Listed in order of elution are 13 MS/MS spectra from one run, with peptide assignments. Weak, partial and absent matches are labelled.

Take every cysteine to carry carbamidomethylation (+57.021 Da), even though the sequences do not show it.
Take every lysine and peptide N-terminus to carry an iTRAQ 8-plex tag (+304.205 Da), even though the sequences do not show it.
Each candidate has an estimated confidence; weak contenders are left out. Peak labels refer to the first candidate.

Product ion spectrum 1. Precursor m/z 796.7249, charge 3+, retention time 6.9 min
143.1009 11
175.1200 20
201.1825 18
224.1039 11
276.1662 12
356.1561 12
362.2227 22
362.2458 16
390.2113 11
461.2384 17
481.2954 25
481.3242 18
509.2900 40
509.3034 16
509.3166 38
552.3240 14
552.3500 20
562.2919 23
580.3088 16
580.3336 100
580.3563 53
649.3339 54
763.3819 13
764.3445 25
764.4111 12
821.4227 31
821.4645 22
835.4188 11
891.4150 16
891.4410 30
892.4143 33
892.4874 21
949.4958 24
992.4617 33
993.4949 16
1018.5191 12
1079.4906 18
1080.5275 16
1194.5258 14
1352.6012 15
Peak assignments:
175.1200: y1
276.1662: y2
390.2113: y3
461.2384: y4
562.2919: y5
649.3339: y6
763.3819: y7
891.4150: y9
992.4617: y10
1079.4906: y11
1194.5258: y12
1352.6012: y14
509.3034: b2
580.3336: b3
764.4111: b5
892.4874: b7
949.4958: b8
1018.5191: b9-H2O
552.3500: a3
Leading candidate: GFAPSGAGSGTN(deam)STGANSTANTR
Estimated probability: 0.50
Alternatives: GFAPSGAGSGTNSTGAN(deam)STANTR (0.30); GFAPSGAGSGTNSTGANSTANTR selected as M+1 (0.05)

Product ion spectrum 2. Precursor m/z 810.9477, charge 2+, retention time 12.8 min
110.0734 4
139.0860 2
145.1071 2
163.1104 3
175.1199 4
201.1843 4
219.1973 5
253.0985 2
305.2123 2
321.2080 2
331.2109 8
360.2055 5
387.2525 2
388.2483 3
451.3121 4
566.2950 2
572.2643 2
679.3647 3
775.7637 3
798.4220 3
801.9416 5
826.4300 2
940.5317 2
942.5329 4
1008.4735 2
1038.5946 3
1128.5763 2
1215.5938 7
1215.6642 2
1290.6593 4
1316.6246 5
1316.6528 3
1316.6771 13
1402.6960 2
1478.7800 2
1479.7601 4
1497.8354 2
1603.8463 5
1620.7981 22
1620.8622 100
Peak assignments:
175.1199: y1
331.2109: y3
942.5329: y8
1128.5763: y10
1215.5938: y11
679.3647: b4
826.4300: b5
1038.5946: b7
1290.6593: b9
801.9416: precursor-H2O²⁺
110.0734: imm H
305.2123: cleaved tag
Leading candidate: TSGEFLVHN(deam)GVR
Estimated probability: 0.80

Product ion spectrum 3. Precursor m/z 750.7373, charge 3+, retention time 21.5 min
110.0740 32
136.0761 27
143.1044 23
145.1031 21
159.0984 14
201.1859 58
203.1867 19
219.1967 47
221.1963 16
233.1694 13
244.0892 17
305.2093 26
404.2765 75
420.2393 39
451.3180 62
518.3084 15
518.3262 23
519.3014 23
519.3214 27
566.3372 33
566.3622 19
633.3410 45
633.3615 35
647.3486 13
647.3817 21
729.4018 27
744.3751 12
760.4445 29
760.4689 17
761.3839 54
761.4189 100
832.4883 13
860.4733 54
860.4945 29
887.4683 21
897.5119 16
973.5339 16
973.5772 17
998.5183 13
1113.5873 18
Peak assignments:
451.3180: y1
566.3372: y2
729.4018: y3
887.4683: y5
404.2765: b1
519.3014: b2
633.3410: b3
761.4189: b4
860.4733: b5
973.5772: b6
998.5183: y6-NH3
744.3751: b4-NH3
244.0892: int. DQ
136.0761: imm Y
305.2093: cleaved tag
Leading candidate: VN(deam)NQVLFDQGTYDK
Estimated probability: 0.55
Alternatives: VNN(deam)QVLFDQGTYDK (0.40)

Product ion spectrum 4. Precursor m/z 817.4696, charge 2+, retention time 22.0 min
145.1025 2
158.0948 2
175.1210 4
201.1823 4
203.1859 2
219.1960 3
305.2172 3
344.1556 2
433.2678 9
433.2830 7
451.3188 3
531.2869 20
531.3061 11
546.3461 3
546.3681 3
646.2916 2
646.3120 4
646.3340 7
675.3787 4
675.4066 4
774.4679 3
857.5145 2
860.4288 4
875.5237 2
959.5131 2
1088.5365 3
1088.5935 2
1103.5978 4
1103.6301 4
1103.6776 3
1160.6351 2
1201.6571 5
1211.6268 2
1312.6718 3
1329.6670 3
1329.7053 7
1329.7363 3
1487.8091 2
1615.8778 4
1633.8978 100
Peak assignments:
175.1210: y1
531.2869: y5
646.3120: y6
959.5131: y9
1088.5365: y10
1201.6571: y11
433.2678: b1
546.3461: b2
675.4066: b3
774.4679: b4
875.5237: b5
1103.6301: b7
1160.6351: b8
158.0948: y1-NH3
344.1556: y3-NH3
857.5145: b5-H2O
1633.8978: precursor
Leading candidate: QLEVTIN(deam)GIGER
Estimated probability: 0.90
Calculated mass: 1632.8990 Da; Precursor mass error: +15.7 ppm; Order not shown by the fragments: I9-E11

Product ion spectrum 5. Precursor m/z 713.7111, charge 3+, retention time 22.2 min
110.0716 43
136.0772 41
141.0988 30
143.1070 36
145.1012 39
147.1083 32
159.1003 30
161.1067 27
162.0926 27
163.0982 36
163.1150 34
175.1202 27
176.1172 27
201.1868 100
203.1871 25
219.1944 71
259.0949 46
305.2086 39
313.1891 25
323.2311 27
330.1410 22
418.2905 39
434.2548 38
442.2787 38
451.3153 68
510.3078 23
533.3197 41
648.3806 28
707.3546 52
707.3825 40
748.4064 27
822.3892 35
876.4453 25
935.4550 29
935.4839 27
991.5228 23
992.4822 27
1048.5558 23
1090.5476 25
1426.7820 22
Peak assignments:
175.1202: y1
707.3546: y7
822.3892: y8
935.4839: y9
1048.5558: y10
418.2905: b1
533.3197: b2
1090.5476: b9
707.3825: precursor-H2O³⁺
305.2086: cleaved tag
Leading candidate: IDATGN(deam)GGVIIDSGTSVTR selected as M+1
Estimated probability: 0.90
Calculated mass: 2137.1169 Da; Order not shown by the fragments: A3-V9, S13-T18

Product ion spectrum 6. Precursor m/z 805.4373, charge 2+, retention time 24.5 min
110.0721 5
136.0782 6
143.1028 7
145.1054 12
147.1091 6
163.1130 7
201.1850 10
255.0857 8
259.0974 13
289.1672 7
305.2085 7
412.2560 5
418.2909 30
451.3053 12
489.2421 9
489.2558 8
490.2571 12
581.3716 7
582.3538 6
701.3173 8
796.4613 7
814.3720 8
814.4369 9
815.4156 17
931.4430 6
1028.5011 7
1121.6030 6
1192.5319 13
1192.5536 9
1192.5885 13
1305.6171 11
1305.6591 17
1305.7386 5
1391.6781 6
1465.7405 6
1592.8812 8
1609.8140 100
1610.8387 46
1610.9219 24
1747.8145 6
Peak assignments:
289.1672: y2
489.2421: y4
701.3173: y6
1028.5011: y9
418.2909: b1
581.3716: b2
136.0782: imm Y
Leading candidate: IYVDLPDAENR selected as M+1
Estimated probability: 0.65

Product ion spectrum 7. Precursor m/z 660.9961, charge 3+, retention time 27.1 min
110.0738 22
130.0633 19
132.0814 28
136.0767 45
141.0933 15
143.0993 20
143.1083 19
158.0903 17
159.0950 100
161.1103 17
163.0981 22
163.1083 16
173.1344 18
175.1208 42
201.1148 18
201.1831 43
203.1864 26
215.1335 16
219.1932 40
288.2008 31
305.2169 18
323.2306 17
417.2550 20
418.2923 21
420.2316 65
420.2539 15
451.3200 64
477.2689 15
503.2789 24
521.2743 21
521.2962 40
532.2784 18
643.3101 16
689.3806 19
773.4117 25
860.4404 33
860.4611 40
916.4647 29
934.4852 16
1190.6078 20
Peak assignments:
175.1208: y1
288.2008: y2
417.2550: y3
532.2784: y4
773.4117: y6
860.4404: y7
1190.6078: y10
420.2316: b1
521.2962: b2
689.3806: b4
934.4852: b7
158.0903: y1-NH3
643.3101: y5-NH3
503.2789: b2-H2O
916.4647: b7-H2O
159.0950: imm W
305.2169: cleaved tag
Leading candidate: DTPATGSWSIQDELR selected as M+1
Estimated probability: 0.99
Calculated mass: 1978.9903 Da; Order not shown by the fragments: P3-A4, G6-S7, I10-Q11

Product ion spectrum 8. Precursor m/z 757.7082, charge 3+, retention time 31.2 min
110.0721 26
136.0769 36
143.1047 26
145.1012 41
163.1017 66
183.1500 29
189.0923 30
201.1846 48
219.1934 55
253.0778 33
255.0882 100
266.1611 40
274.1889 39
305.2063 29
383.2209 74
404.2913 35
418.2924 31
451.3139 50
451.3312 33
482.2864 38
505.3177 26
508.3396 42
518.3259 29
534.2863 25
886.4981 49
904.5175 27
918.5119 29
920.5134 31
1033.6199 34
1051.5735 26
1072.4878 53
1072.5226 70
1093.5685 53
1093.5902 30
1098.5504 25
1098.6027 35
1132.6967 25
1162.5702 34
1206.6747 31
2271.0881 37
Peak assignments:
1072.5226: y10
518.3259: b2
904.5175: b6
1051.5735: b7
886.4981: b6-H2O
136.0769: imm Y
Leading candidate: NVLDGTFM(ox)PSTSFTGGYR selected as M+1
Estimated probability: 0.60

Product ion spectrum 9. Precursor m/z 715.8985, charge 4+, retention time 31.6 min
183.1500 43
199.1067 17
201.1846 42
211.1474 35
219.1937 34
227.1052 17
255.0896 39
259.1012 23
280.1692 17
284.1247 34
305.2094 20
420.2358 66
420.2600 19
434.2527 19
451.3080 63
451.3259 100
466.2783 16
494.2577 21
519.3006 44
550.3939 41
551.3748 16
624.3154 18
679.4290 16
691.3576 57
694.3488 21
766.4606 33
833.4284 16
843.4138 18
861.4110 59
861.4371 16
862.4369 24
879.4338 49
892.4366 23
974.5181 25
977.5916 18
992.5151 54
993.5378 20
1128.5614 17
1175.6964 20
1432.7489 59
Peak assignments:
451.3259: y1
550.3939: y2
679.4290: y3
766.4606: y4
420.2358: b1
519.3006: b2
691.3576: b4
879.4338: b6
992.5151: b7
861.4371: b6-H2O
974.5181: b7-H2O
284.1247: int. PEG
494.2577: int. PEGPI
862.4369: b6-H2O+i
Leading candidate: DVGDTSLPEGPIEAPTPLSEVK selected as M+1
Estimated probability: 0.90
Calculated mass: 2858.5374 Da; Order not shown by the fragments: G3-D4, T5-S6, P8-L18

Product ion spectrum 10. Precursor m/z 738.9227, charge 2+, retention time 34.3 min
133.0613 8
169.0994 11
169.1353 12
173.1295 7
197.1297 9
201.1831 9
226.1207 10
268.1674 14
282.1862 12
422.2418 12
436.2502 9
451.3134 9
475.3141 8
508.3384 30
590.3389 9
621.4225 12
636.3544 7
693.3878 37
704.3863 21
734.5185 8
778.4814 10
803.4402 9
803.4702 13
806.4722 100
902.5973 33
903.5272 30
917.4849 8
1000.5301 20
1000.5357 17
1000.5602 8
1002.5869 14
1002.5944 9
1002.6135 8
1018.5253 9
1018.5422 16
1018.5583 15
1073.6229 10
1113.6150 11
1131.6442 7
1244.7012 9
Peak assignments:
133.0613: y1
436.2502: b1
693.3878: b4
806.4722: b5
903.5272: b6
1002.5944: b7
1073.6229: b8
778.4814: a5
Leading candidate: MSLGLPVAATVN
Estimated probability: 0.99
Calculated mass: 1475.8325 Da; Precursor mass error: -1.1 ppm; Order not shown by the fragments: S2-G4, A9-V11

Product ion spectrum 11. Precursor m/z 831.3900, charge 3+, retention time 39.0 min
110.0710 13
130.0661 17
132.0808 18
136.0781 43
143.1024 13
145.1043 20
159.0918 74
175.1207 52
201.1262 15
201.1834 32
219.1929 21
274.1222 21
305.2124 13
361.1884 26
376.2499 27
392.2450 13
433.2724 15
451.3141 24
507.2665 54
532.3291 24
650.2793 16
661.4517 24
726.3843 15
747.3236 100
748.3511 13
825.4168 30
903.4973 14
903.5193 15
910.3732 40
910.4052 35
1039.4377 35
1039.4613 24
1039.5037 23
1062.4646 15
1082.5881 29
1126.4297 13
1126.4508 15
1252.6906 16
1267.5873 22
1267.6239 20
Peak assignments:
175.1207: y1
361.1884: y3
650.2793: y6
747.3236: y7
910.4052: y8
1039.4377: y9
392.2450: b1
507.2665: b2
825.4168: b6
1039.5037: b8
1267.6239: b10
136.0781: imm Y
159.0918: imm W
305.2124: cleaved tag
Leading candidate: SN(deam)GFGGVDLDWEYPSSDADR
Estimated probability: 0.90
Calculated mass: 2491.1082 Da; Precursor mass error: +16.0 ppm; Order not shown by the fragments: G3-G6, V7-D8, L9-D10, S15-D17, A18-D19

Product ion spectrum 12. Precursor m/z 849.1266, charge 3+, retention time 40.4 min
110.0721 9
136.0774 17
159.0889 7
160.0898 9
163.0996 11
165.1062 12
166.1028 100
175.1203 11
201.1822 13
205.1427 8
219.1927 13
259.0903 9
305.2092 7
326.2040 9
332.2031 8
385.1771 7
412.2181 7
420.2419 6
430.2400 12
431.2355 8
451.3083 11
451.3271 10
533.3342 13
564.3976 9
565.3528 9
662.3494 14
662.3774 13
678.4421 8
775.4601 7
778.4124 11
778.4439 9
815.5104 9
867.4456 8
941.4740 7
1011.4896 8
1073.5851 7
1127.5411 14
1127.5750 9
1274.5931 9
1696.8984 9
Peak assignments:
451.3271: y1
565.3528: y2
678.4421: y3
815.5104: y4
778.4124: b5
941.4740: b6
1127.5411: b8
1274.5931: b9
110.0721: imm H
136.0774: imm Y
305.2092: cleaved tag
Leading candidate: SGTIDYGEFIAATVHLNK selected as M+1
Estimated probability: 0.90
Calculated mass: 2543.3845 Da; Order not shown by the fragments: S1-D5, G7-E8, I10-V14

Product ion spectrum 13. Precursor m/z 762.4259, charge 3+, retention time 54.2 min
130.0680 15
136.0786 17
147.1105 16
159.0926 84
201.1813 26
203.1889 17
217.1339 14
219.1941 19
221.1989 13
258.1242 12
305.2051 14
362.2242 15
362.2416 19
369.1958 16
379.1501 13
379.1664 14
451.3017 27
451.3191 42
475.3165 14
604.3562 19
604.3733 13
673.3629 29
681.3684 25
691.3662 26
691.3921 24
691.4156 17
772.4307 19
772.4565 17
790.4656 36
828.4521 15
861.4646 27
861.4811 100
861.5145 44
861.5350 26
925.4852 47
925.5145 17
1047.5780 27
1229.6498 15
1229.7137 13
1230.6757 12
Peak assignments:
451.3191: y1
681.3684: y3
828.4521: y4
925.4852: y5
475.3165: b2
604.3562: b3
691.3921: b4
790.4656: b5
861.5145: b6
1047.5780: b7
772.4565: b5-H2O
258.1242: int. AW
159.0926: imm W
Leading candidate: GLESVAWLSLPFN(deam)DK
Estimated probability: 0.90
Calculated mass: 2284.2565 Da; Precursor mass error: -0.3 ppm; Order not shown by the fragments: G1-L2, L8-L10, N13-D14

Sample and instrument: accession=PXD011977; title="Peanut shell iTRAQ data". The sample analysed here came from Arachis hypogaea. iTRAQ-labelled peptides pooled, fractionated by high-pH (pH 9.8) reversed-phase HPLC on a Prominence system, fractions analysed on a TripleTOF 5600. Sample details: run type: fraction series; material: shell; extract: high-pH reversed-phase peptide fraction; itraq channels: mixed treatment conditions. The protein sample was treated with trypsin for digestion. The spectra were recorded on TripleTOF 5600.